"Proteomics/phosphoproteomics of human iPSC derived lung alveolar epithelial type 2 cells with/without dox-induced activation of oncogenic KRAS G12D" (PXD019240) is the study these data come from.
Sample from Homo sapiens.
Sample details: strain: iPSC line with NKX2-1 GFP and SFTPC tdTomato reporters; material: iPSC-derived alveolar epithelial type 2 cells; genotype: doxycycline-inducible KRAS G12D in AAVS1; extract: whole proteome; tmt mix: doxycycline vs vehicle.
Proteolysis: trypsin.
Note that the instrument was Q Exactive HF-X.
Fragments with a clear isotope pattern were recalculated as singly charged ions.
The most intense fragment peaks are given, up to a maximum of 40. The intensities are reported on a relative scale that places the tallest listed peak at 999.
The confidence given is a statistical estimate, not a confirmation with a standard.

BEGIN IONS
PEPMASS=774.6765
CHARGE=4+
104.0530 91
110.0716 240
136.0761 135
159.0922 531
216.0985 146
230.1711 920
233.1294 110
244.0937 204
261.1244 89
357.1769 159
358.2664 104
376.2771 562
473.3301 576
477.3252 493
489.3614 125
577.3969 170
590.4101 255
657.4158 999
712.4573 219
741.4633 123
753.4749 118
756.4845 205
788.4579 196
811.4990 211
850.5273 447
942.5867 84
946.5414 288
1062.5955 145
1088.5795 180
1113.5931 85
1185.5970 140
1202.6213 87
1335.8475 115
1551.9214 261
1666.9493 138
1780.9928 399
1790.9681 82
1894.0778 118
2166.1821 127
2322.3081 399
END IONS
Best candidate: (tmt)-KLGEMWNNLNDSEK(tmt)QPYITK(tmt)
Confidence in the match: 0.85
Other contenders: K(tmt)LGEMWNNLNDSEK(tmt)QPYITK(tmt) (0.15)
Same sequence; the site is what is uncertain.
Chemical formula: C130[13C]12H226N31[15N]3O40S | Theoretical neutral mass: 3094.6730 Da | Error: +1.3 ppm | Protein match: High mobility group protein B3 (HMGB3, O15347) | Species: Homo sapiens
Identified fragments for the leading candidate:
- 104.0530: immonium M
- 136.0761: immonium Y
- 159.0922: immonium W
- 230.1711: cleaved tag
- 233.1294: int. PY-CO
- 261.1244: int. PY
- 358.2664: b1
- 376.2771: y1
- 477.3252: y2
- 590.4101: y3
- 657.4158: b4
- 753.4749: y4
- 788.4579: b5
- 850.5273: y5
- 1088.5795: b7
- 1185.5970: b8-NH3
- 1202.6213: b8
- 1335.8475: y7
- 1551.9214: y9
- 1666.9493: y10
- 1780.9928: y11
- 1894.0778: y12